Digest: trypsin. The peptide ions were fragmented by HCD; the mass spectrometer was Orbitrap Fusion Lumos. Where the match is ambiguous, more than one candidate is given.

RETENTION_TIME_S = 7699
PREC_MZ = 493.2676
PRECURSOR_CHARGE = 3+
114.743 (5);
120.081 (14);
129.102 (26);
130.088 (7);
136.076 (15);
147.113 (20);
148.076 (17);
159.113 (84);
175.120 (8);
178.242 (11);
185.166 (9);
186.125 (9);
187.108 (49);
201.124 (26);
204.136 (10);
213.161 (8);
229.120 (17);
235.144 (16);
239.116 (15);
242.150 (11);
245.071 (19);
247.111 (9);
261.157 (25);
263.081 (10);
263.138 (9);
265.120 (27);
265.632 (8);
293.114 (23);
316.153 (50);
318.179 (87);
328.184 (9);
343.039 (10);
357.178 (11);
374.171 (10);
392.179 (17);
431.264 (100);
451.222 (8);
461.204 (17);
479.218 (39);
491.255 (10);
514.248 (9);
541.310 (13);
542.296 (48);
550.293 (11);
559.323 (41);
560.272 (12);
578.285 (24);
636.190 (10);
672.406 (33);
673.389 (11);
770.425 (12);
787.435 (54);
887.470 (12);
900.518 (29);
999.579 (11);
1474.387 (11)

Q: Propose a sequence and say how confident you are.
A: SVEYVLDLQLGGGK, 99%

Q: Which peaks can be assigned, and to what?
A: y1-18 (129.10), y1-17 (130.09), imm. Y (136.08), y1 (147.11), a2 (159.11), internal VL-28 (185.17), y2-18 (186.13), b2 (187.11), internal VE-28 (201.12), y2 (204.14), internal VL (213.16), internal VE (229.12), internal LQ (242.15), y3 (261.16), internal EY-28 (265.12), internal EY (293.11), b3 (316.15), y4 (318.18), internal DLQ (357.18), y5 (431.26), a4 (451.22), b4-18 (461.20), b4 (479.22), internal VEYV (491.26), y6-17 (542.30), a5 (550.29), y6 (559.32), b5-18 (560.27), b5 (578.29), y7 (672.41), y8 (787.44), y9 (900.52), y10 (999.58)

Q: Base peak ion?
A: m/z 431.264 is labelled y5, which refers to the last 5 residues (LGGGK), charge 1+.

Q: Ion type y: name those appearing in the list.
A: y1, y2, y3, y4, y5, y6, y7, y8, y9 and y10.

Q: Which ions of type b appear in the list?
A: b2, b3, b4 and b5.